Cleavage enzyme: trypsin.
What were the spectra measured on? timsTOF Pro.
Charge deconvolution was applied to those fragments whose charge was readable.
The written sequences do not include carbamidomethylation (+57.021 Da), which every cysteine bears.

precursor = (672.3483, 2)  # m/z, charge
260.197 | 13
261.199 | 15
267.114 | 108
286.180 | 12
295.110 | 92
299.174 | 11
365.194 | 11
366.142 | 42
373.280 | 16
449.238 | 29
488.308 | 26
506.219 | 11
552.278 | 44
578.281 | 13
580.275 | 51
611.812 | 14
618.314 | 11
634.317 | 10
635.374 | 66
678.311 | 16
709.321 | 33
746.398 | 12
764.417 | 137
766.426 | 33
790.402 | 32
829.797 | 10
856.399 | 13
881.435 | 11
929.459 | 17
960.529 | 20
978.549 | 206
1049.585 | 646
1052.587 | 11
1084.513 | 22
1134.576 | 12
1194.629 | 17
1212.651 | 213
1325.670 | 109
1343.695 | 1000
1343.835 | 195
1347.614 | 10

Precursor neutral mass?
It is 1342.682 Da, since (m/z − 1.00728) × 2 gives that value.

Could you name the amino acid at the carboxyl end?
K, that is, lysine.

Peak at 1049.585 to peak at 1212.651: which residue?
The match is tyrosine (Y): gap 163.066, residue mass 163.063.

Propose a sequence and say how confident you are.
MYAK[hydroxyisobutyryl]EFDLLK (0.90)

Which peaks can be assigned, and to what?
- 260.197: y2
- 267.114: a2
- 295.110: b2
- 373.280: y3
- 449.238: internal YAK[hydroxyisobutyryl]
- 488.308: y4
- 578.281: internal YAK[hydroxyisobutyryl]E
- 580.275: b4
- 635.374: y5
- 709.321: b5
- 746.398: y6-H2O
- 764.417: y6
- 856.399: b6
- 960.529: y7-H2O
- 978.549: y7
- 1049.585: y8
- 1084.513: b8
- 1194.629: y9-H2O
- 1212.651: y9
- 1343.695: p

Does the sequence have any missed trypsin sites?
Missed sites: 0.

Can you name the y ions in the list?
y2, y3, y4, y5, y6, y7, y8 and y9.

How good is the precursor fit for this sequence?
Computed m/z 672.3494, giving -1.7 ppm error.